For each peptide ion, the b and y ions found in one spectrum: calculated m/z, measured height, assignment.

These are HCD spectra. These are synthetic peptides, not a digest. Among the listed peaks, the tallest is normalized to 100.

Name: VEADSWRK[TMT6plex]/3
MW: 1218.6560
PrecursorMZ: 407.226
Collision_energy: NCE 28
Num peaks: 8
229.1183 10 b2
266.6920 1 y2++
359.7317 2 y3++
376.2757 17 y1
403.2477 56 y4++
460.7612 9 y5++
496.2798 93 y6++
560.8011 100 y7++

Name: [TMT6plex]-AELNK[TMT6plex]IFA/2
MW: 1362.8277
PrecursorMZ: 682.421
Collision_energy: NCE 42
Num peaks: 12
237.1234 3 y2
301.2073 47 b1
430.2499 100 b2
507.8210 92 b5++
543.3340 46 b3
564.3631 38 b6++
637.8973 14 b7++
657.3769 54 b4
707.4653 13 y4
821.5082 17 y5
934.5923 13 y6
1063.6349 10 y7

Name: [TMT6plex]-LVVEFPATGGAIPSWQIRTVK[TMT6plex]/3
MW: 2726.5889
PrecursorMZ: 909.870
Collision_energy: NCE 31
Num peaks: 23
343.2543 25 b1
376.2757 11 y1
442.3227 29 b2
541.3911 21 b3
670.4337 39 b4
672.4035 32 y9++
728.9455 7 y10++
792.9748 4 y12++
817.5021 57 b5
821.4855 11 y13++
872.0094 7 y14++
907.5280 4 y15++
956.0543 100 y16++
985.5920 7 b7
1029.5885 39 y17++
1086.6396 4 b8
1094.1099 29 y18++
1143.6611 32 b9
1176.6675 4 b20++
1193.1782 21 y20++
1271.7197 11 b11
1343.7997 39 y9
1384.8037 7 b12

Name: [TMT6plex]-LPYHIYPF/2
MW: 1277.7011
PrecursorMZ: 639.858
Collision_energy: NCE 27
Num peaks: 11
263.1390 100 y2
343.2543 5 b1
370.7183 67 b4++
426.2024 35 y3
427.2603 76 b5++
508.7920 53 b6++
557.3184 3 b7++
603.3704 9 b3
740.4293 18 b4
853.5134 29 b5
1016.5767 40 b6

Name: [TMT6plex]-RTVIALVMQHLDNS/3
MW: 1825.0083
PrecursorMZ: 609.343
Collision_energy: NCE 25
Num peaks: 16
106.0499 4 y1
220.0928 12 y2
335.1198 8 y3
350.2394 4 b4++
442.3000 21 b6++
448.2038 17 y4
491.8342 40 b7++
557.3544 17 b8++
585.2627 21 y5
621.3837 100 b9++
689.9131 60 b10++
746.4552 17 b11++
803.9687 21 b12++
844.3618 8 y7
943.4302 6 y8
1241.7601 4 b9

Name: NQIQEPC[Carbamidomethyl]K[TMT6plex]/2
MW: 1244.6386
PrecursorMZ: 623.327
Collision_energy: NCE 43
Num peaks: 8
243.1088 86 b2
356.1928 21 b3
376.2757 40 y1
536.3064 22 y2
633.3591 100 y3
762.4017 15 y4
890.4603 6 y5
1003.5444 2 y6